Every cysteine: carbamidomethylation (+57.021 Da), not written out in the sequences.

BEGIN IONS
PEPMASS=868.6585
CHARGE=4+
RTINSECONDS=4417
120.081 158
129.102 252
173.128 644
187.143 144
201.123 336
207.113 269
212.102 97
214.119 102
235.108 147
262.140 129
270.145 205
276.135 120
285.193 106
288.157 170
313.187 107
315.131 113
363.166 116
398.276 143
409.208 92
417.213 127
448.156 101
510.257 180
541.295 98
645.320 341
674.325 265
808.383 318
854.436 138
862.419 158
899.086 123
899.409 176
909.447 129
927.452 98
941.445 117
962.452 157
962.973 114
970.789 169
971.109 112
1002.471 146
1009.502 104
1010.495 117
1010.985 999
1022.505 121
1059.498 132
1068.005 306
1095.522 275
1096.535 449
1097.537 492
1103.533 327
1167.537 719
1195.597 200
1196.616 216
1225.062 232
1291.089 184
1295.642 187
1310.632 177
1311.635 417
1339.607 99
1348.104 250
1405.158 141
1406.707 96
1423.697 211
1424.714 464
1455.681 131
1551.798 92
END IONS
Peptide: SLSFQTIDMNEANPAEGDKQKPEATCVTFDK 99%
PTMs: only the fixed ones
Monoisotopic mass: 3470.5970 Da
Precursor error: +2.3 ppm
Bonds covered: 17 of 30
Protein match: Pre-mRNA-processing factor 19 (TGME49_320210, A0A125YIX7)
Residues: 415-445
Neutral mass: 3470.605 Da
Stretches of unproven order: S1-L2, F4-I7, D8-M9, N10-E11, A15-E16, G17-D18, P22-E23, A24-V27, D30-K31
Labelled peaks: 262.140 -> y2, 409.208 -> y3, 510.257 -> y4, 941.445 -> y8, 1167.537 -> y10, 1295.642 -> y11, 1423.697 -> y12, 1551.798 -> y13, 862.419 -> y15++, 962.452 -> y17++, 1010.985 -> y18++, 674.325 -> y18+++, 1068.005 -> y19++, 1103.533 -> y20++, 1225.062 -> y22++, 1348.104 -> y24++, 899.086 -> y24+++, 201.123 -> b2, 288.157 -> b3, 129.102 -> y1-H2O, 1002.471 -> y18-NH3++, 1059.498 -> y19-NH3++, 1339.607 -> y24-NH3++, 270.145 -> b3-H2O, 417.213 -> b4-H2O, 173.128 -> a2, 207.113 -> internal SF-CO, 212.102 -> internal NP, 235.108 -> internal SF, 276.135 -> internal FQ, 315.131 -> internal NEA, 363.166 -> internal SFQ, 120.081 -> imm F
Likely also present: GVGVLDVSTVYPNSEAK [z=2] - 214.119 -> b3, 313.187 -> b4, 541.295 -> b6, 645.320 -> y6, 808.383 -> y7

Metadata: Species: Toxoplasma gondii ME49. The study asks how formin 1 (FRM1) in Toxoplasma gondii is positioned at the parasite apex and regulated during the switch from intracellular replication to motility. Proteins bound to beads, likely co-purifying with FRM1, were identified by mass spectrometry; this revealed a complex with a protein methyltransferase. The sample: strain: ME49; extract: in-gel tryptic digest. Digestion protease: trypsin. Mass spectrometer used: Orbitrap Eclipse.